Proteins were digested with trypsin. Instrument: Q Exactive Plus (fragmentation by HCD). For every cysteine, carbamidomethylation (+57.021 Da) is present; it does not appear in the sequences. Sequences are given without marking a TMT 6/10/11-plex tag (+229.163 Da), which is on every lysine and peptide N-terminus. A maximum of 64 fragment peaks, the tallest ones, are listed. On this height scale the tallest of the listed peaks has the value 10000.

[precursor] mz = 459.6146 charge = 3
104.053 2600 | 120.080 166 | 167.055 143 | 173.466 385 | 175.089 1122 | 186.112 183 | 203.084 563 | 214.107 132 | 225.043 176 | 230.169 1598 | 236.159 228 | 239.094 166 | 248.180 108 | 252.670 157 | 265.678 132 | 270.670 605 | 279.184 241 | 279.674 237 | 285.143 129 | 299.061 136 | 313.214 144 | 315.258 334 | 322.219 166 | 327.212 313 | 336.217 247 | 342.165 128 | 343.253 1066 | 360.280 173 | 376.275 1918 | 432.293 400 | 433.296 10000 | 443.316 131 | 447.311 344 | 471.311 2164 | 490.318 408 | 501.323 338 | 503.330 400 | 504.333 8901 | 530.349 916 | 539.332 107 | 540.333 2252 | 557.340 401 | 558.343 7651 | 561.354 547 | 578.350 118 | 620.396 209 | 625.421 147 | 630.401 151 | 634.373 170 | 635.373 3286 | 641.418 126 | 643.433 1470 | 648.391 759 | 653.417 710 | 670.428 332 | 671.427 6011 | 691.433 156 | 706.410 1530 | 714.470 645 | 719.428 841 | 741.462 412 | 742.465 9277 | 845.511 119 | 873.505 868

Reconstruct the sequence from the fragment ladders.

The precursor, m/z 459.6146 with charge state 3+, has neutral mass 1375.822 Da.

y ladder, read from the C-terminal end, beginning with water plus a proton (19.018):
y1 376.275: +357.257 = K(+229.16)
y2 433.296: +57.021 = G
y3 504.333: +71.037 = A
y4 635.373: +131.040 = M
y5 706.410: +71.037 = A
Final y -> MH+: 670.42 = residues left unassigned

Start at 1.007 (a proton) and follow the b series from the N-terminus:
b1 343.253: +342.246 = L/I with the terminal +229.16
b2 471.311: +128.058 = Q
b3 558.343: +87.032 = S
b4 671.427: +113.084 = L/I
b5 742.465: +71.038 = A
b6 873.505: +131.040 = M
MH+ minus water minus the last b ion: 485.31 = a gap, perhaps K(+229.16) + Q

Calculated mass 1375.826 Da; matched peptide LQSLAMAGK. Caveat: nothing in these steps tells L from I.

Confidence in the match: 99%
Fragment matches:
immonium M 104.053
internal-AM-CO 175.089
internal-AM 203.084
intact tag 230.169
y3^2 252.670
a1 315.258
b1 343.253
y1 376.275
y2 433.296
a2 443.316
b2 471.311
y3 504.333
a3 530.349
b3-H2O 540.333
b3 558.343
y4 635.373
a4 643.433
b4-H2O 653.417
b4 671.427
y5 706.410
a5 714.470
b5 742.465
a6 845.511
b6 873.505